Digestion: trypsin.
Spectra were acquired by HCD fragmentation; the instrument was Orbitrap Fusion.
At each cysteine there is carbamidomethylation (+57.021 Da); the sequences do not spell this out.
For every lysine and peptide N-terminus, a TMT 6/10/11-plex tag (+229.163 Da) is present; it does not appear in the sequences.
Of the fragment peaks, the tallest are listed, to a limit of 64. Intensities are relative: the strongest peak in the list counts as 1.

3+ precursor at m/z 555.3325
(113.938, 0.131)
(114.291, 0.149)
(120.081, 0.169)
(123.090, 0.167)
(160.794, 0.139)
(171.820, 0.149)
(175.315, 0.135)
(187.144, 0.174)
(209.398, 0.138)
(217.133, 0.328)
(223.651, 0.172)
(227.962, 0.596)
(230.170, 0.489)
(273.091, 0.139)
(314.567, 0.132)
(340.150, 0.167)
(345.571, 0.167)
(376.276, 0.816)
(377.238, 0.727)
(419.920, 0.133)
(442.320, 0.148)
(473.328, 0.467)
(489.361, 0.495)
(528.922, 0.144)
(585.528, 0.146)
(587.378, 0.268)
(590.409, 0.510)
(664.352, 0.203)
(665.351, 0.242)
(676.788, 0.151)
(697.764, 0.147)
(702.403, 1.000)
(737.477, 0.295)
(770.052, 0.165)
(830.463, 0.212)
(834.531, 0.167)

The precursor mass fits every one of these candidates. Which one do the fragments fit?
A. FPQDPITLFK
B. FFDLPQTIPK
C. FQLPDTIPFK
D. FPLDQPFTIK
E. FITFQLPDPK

D, that is, FPLDQPFTIK. Matched b and y ions per candidate: 3 for A, 3 for B, 4 for C, 9 for D and 3 for E.

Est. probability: 0.99
Peak annotations: [(376.276, "y1"), (489.361, "y2"), (590.409, "y3"), (737.477, "y4"), (834.531, "y5"), (377.238, "b1"), (587.378, "b3"), (702.403, "b4"), (830.463, "b5"), (120.081, "Imm-F"), (230.170, "cleaved tag")]